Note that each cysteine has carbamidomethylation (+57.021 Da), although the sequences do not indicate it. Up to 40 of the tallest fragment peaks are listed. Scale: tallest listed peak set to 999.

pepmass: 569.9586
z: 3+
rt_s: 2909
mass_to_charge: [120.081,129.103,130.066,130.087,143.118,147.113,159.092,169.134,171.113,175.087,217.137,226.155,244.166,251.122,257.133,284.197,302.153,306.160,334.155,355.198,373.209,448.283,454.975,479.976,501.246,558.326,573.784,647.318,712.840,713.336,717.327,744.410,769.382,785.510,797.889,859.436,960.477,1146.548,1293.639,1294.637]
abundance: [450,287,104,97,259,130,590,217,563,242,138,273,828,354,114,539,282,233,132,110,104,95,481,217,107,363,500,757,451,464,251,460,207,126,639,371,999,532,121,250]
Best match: LGLMFWTDWGKEPK (confident, 99%)
PTMs: none | Elemental formula: C82H118N18O20S | Calculated monoisotopic mass: 1706.8490 Da | Intensity explained: 81% | Bond coverage: 12 of 13 | Organism: Homo sapiens
Identified fragments: y8 at 960.477; y2 at 244.166; y10++ at 647.318; y13++ at 797.889; imm. W at 159.092; b2 at 171.113; b3 at 284.197; y9 at 1146.548; y9++ at 573.784; y11++ iso1 at 713.336; y6 at 744.410; y11++ at 712.840; imm. F at 120.081; y7 at 859.436; y5 at 558.326; y1-H2O at 129.103; int(GLM) at 302.153; y2-H2O at 226.155; a2 at 143.118; int(FW-CO) at 306.160; y12++ at 769.382; int(FW) at 334.155; y1 at 147.113; y10 at 1293.639; y3-H2O at 355.198; int(WGKE) at 501.246; y3 at 373.209; y1-NH3 at 130.087

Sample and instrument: Sample: Homo sapiens. Digestion was done with trypsin. Spectra were acquired by HCD fragmentation.